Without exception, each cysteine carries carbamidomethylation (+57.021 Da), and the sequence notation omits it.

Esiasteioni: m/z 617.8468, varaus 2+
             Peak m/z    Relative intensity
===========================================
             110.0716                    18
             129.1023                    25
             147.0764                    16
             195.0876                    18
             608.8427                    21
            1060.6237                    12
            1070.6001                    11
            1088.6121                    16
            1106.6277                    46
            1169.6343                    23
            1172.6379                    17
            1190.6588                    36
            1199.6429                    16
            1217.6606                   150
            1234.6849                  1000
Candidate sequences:
1. RAKRTLSSSTQ | 0.60
Measured neutral mass: 1233.679 Da
Ions assigned: 147.0764: y1; 608.8427: prec-H2O²⁺; 1060.6237: a10; 1070.6001: b10-H2O; 1088.6121: b10; 1234.6849: prec

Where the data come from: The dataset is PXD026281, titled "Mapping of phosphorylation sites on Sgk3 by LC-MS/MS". The sample was obtained from Homo sapiens. Sample conditions: strain: HEK 293T cells (expression host); material: purified recombinant Sgk3 protein; extract: GluC digest. The proteins underwent Glu-C digestion. Data were collected on Q Exactive. Multiply charged fragments may be listed at their singly charged m/z, since the data were charge-deconvoluted.